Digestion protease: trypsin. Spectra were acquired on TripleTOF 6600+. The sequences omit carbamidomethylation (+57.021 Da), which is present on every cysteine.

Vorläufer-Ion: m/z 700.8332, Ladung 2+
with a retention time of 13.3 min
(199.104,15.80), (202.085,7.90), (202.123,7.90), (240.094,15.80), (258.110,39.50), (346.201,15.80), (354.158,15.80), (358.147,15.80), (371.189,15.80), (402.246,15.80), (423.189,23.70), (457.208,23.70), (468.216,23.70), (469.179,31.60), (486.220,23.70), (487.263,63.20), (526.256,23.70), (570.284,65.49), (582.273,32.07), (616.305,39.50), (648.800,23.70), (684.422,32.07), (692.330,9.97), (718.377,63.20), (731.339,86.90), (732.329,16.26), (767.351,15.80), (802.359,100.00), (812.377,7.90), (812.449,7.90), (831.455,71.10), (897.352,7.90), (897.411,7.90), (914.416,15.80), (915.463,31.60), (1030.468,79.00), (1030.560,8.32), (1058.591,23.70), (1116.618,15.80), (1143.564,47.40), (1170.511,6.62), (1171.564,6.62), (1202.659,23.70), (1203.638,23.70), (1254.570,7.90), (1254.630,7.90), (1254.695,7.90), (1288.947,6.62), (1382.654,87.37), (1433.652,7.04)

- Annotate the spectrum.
  - 487.263: y4
- 616.305: y5 +E
- 731.339: y6 +D
- 802.359: y7 +A
- 915.463: y8 +I
- 1030.468: y9 +D
- 1143.564: y10 +I
- 258.110: b2 +QE
- 371.189: b3 +I
- 486.220: b4 +D
- 914.416: b8
- 240.094: b2-H2O
- 468.216: b4-H2O
- 582.273: b5-NH3
- 767.351: b7-H2O
- 692.330: p-NH3 2+

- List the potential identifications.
  QEIDIADEPTNR (0.99)

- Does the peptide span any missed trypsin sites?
  Zero.

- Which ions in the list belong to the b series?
  b2, b3, b4 and b8.

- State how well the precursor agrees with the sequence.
  theoretical_mz=700.8362; error=-4.3 ppm.